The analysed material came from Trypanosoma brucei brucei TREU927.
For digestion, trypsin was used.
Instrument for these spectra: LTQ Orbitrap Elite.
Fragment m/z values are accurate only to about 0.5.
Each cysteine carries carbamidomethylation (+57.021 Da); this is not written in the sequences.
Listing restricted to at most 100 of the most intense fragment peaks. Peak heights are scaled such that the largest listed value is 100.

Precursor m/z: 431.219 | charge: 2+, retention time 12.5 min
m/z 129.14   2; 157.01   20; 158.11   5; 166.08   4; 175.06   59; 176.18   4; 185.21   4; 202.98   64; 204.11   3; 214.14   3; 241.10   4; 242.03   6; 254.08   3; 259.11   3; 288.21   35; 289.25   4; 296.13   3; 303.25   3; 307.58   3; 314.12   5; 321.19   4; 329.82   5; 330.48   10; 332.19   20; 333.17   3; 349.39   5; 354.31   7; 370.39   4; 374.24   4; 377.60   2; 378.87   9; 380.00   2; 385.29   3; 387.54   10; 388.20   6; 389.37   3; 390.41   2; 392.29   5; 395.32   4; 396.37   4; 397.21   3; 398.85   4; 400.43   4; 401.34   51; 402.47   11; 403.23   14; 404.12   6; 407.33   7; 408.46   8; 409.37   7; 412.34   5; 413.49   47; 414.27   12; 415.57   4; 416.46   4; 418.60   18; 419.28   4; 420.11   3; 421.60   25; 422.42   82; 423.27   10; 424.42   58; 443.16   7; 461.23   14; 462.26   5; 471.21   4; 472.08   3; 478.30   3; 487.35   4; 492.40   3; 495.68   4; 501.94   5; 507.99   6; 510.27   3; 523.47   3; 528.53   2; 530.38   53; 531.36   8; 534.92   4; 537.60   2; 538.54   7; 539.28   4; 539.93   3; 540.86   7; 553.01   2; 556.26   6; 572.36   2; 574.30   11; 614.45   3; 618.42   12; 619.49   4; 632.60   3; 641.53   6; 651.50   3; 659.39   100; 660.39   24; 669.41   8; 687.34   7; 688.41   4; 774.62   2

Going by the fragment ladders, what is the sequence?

Charge 2+ and m/z 431.219 put the neutral mass of the precursor at 860.423 Da.

y ladder from the C-terminus, baseline water + proton = 19.018:
y2 288.21: +269.19 = a gap, perhaps L/I + R
y3 401.34: +113.13 = L/I
y4 530.38: +129.04 = E
y5 659.39: +129.01 = E
The last y ion falls 202.04 short of MH+, which corresponds to a gap, perhaps A + M, or D + S, or T + T

The b ions, taken from the N-terminus, build up from a proton (1.007):
b2 202.98: +201.97 = a gap, perhaps A + M, or D + S, or T + T
b3 332.19: +129.21 = E
b4 461.23: +129.04 = E
b5 574.30: +113.07 = L/I
b6 687.34: +113.04 = L/I
From the final b ion to the whole peptide (MH+ minus water): 156.08 = R

Together the steps give {201.97}EELLR, with each open stretch written as its mass. L = Leu or Ile.

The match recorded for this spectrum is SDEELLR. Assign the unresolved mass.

The gap of 201.97 is SD, calculated 202.059.
Peptide mass: 860.424 Da (calculated).

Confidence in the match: high
Peak identities: {"a2 or y1": 175.06, "b2": 202.98, "y2": 288.21, "b3-H2O": 314.12, "y5²⁺": 330.48, "b3": 332.19, "y6-H2O²⁺": 378.87, "y3": 401.34, "y3 M+1": 402.47, "parent-H2O²⁺": 422.42, "b4-H2O": 443.16, "b4": 461.23, "b4 M+1": 462.26, "y4": 530.38, "y4 M+1": 531.36, "b5-H2O": 556.26, "b5": 574.30, "y5": 659.39, "y5 M+1": 660.39, "b6-H2O": 669.41, "b6": 687.34}